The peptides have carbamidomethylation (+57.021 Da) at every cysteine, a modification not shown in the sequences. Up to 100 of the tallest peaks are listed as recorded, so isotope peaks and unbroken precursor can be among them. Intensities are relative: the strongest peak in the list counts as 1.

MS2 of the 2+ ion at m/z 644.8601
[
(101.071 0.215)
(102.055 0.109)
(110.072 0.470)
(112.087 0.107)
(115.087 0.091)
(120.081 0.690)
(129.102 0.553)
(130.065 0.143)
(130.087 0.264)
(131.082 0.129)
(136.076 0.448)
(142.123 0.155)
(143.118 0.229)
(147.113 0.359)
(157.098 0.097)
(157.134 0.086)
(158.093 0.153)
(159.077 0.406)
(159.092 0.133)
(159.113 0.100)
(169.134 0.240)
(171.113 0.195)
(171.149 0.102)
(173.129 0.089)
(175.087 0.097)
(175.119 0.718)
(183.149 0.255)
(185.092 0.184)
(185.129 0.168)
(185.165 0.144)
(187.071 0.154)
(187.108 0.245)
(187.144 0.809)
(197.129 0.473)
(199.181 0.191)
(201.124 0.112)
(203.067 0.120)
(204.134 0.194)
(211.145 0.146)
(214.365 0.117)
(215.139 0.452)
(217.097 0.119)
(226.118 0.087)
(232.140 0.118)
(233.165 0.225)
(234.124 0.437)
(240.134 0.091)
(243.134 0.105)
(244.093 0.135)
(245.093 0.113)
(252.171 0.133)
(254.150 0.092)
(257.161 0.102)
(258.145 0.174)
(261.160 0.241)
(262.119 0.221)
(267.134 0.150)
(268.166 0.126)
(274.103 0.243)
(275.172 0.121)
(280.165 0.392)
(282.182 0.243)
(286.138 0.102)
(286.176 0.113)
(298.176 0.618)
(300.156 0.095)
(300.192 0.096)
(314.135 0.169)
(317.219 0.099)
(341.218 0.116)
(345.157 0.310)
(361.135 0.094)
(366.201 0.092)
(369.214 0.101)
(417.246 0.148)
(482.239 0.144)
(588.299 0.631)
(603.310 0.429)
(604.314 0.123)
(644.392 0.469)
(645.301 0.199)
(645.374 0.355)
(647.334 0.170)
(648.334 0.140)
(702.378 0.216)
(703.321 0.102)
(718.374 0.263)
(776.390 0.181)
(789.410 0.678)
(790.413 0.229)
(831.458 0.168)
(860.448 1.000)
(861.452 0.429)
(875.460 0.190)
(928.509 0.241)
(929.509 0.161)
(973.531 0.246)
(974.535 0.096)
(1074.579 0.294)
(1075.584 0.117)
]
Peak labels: y1 at 175.119 | y3 at 417.246 | y5 at 603.310 | y6 at 702.378 | y7 at 789.410 | y8 at 860.448 | y9 at 973.531 | y10 at 1074.579 | b2 at 215.139 | y1-NH3 at 158.093 | b2-H2O at 197.129 | b3-H2O at 298.176 | a2 at 187.144 | int(ASV-H2O) at 240.134 | int(ASV) at 258.145 | int(TIA-H2O) at 268.166 | int(VGE) at 286.138 | int(TIA) at 286.176 | int(GEL) at 300.156 | imm E at 102.055 | imm R-NH3 at 112.087 | y5 iso1 at 604.314 | y7 iso1 at 790.413 | y8 iso1 at 861.452 | y9 iso1 at 974.535 | y10 iso1 at 1075.584
Proposed peptides:
1. LTTIASVGELER - almost certain, 99%
PTMs: none; Molecular formula: C55H97N15O20; Theoretical neutral mass: 1287.7034 Da; Precursor error: +1.7 ppm; Matched intensity: 35%; Bonds covered: 8 of 11; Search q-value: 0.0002; From protein: Tryptophan--tRNA ligase (trpS, P67592); Observed mass: 1287.706 Da; Residues whose order the peaks leave open: L1-T2, G8-E9, L10-E11

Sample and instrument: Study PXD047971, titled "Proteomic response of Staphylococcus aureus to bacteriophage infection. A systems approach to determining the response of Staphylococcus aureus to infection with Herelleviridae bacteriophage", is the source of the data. The sample was obtained from Staphylococcus aureus. Cells were lysed with lysostaphin and deoxycholate, reduced with TCEP, alkylated with chloroacetamide, precipitated with chloroform-methanol, digested with trypsin and desalted on C18. Analysis was by nanoLC reversed-phase C18 on a Q Exactive HF-X with nano-ESI. Recorded for this sample: strain: SA191REV (sequence type 239); material: cells; medium: LB. Digestion enzyme: trypsin.